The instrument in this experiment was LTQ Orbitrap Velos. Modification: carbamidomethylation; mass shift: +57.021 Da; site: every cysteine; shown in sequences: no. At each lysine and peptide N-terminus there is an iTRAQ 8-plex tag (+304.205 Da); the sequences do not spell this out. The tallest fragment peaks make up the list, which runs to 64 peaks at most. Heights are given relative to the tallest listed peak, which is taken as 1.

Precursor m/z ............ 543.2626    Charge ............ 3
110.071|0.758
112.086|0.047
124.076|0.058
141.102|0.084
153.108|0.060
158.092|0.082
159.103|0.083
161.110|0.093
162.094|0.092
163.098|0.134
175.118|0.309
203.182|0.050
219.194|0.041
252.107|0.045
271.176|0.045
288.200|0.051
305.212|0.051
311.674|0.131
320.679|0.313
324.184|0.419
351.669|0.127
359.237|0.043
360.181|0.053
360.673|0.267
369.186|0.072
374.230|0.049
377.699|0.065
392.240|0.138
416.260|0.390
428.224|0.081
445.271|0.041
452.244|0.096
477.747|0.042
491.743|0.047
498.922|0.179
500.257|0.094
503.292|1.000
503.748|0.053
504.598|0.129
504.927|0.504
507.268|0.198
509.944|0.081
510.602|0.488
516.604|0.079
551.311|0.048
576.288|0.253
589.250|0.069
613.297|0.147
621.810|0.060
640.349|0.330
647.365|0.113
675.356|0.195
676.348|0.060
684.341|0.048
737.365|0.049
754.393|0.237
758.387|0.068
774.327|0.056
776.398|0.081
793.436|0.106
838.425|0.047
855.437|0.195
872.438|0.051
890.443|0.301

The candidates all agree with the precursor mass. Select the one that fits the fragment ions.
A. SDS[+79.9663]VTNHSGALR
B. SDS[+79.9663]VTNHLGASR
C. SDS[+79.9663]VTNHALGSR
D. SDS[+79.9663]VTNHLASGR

Candidate A, SDS[+79.9663]VTNHSGALR. The number of matched b and y ions is 14 for A, 11 for B, 11 for C and 11 for D.

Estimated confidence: very high
Fragment ions:
* 503.292 = y5
* 110.071 = imm(H)
* 510.602 = p-H3PO4 3+
* 416.260 = y4
* 640.349 = y6
* 320.679 = y6 2+
* 175.118 = y1
* 890.443 = b6-H3PO4
* 576.288 = b3-H3PO4
* 754.393 = y7
* 507.268 = b2
* 855.437 = y8
* 675.356 = b4-H3PO4
* 392.240 = b1
* 311.674 = y6-H2O 2+
* 158.092 = y1-NH3
* 776.398 = b5-H3PO4
* 428.224 = y8 2+
* 369.186 = y7-NH3 2+
* 377.699 = y7 2+
* 676.348 = b4-H3PO4 isotope
* 621.810 = b10-H3PO4 2+
* 288.200 = y2
* 305.212 = intact tag
* 737.365 = y7-NH3
* 838.425 = y8-NH3
* 112.086 = imm(R-NH3)
* 252.107 = internal-NH
* 271.176 = y2-NH3
* 359.237 = y3
* 477.747 = y9 2+